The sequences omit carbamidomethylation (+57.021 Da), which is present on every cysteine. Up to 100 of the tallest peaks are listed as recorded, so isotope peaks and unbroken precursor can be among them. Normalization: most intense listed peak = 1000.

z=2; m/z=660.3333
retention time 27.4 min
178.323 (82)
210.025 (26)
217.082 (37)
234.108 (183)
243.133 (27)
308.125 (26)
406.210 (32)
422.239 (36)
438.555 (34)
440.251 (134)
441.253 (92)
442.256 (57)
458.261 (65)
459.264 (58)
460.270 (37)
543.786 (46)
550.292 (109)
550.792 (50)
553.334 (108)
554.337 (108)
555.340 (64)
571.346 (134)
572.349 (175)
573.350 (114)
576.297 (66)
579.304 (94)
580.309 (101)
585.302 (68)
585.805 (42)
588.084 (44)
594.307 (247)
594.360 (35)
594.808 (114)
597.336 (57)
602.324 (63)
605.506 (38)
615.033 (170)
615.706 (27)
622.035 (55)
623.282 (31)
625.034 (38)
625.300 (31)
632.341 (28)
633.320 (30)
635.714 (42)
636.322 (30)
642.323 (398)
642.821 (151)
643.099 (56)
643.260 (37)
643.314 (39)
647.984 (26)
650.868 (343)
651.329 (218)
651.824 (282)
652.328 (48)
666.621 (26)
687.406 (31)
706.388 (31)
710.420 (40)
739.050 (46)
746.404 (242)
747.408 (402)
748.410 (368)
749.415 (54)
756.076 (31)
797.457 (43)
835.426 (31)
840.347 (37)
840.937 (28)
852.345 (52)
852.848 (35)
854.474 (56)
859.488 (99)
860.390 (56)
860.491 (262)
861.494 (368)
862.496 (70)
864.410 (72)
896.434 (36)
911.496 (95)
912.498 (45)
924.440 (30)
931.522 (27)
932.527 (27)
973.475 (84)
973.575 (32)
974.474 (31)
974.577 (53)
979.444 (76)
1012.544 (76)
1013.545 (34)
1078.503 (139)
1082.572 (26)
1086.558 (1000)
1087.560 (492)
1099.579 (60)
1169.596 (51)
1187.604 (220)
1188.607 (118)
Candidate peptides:
1) GYSTGGSLHIITN, probability 99%
Calculated monoisotopic mass: 1318.6517 Da; Matched intensity: 41%; Bond coverage: 11 of 12; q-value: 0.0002; Termini: one end was not made by the enzyme; Order taken from the database: G1-Y2
Assigned peaks: 234.108 = y(2)+ | 597.336 = y(5)+ | 710.420 = y(6)+ | 797.457 = y(7)+ | 854.474 = y(8)+ | 911.496 = y(9)+ | 1012.544 = y(10)+ | 1099.579 = y(11)+ | 550.292 = y(11)++ | 308.125 = b(3)+ | 860.390 = b(9)+ | 973.475 = b(10)+ | 1086.558 = b(11)+ | 543.786 = b(11)++ | 1187.604 = b(12)+ | 594.307 = b(12)++ | 217.082 = y(2)-NH3+ | 580.309 = y(5)-NH3+ | 1169.596 = b(12)-H2O+ | 585.302 = b(12)-H2O++ | 651.329 = prec-H2O++ | 651.824 = prec-NH3++ | 550.792 = y(11)++ isotope | 585.805 = b(12)-H2O++ isotope | 594.808 = b(12)++ isotope | 652.328 = prec-NH3++ isotope | 912.498 = y(9)+ isotope | 974.474 = b(10)+ isotope | 1013.545 = y(10)+ isotope | 1087.560 = b(11)+ isotope | 1188.607 = b(12)+ isotope

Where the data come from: The sample is from Staphylococcus aureus. The protease used was trypsin. How were the spectra acquired? On LTQ Orbitrap, using CID.